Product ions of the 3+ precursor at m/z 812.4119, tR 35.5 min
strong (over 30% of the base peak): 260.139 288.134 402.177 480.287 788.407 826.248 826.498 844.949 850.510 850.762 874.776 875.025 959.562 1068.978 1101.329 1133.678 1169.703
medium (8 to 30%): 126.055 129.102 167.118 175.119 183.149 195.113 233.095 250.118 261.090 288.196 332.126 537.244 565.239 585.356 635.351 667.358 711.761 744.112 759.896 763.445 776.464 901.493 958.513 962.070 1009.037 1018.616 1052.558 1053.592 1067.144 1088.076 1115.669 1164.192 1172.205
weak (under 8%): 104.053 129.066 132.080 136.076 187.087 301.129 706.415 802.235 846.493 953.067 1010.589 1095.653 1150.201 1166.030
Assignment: MEASTNLIGGQPFSIANMREIR 0.90
Molecular formula: C103H171N31O33S2 | Precursor error: +1.7 ppm | Share of listed intensity explained: 22% | Backbone bonds with an ion: 10 of 21 | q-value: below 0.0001 | Protein: Tryptophanase (Amuc_1995, B2UP35) | Location: 194-215 | Order not fixed by the main ion series: M1-E2, G10-Q11, P12-I21
Identified fragments: immonium M 104.053; y1 175.119; a2 233.095; b2 261.090; b3 332.126; y11(2+) 667.358; y13(2+) 759.896; y14(2+) 788.407; y15(2+) 844.949; y16(2+) 901.493; y17(2+) 958.513; y18(2+) 1009.037; y19(2+) 1052.558; y20(2+) 1088.076
Probable second peptide in the scan: TWNYPPPPVIIRPQPPPPRPVPPSPIPLPVKPSLYR (5+, m/z 812.87): b2 288.134; b3 402.177; b4 565.239; y5 635.351; y6 763.445; y8 959.562; y10 1169.703

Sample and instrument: Sample organism: Akkermansia muciniphila ATCC BAA-835. Protease used: trypsin. Acquired on Orbitrap Exploris 480 with HCD.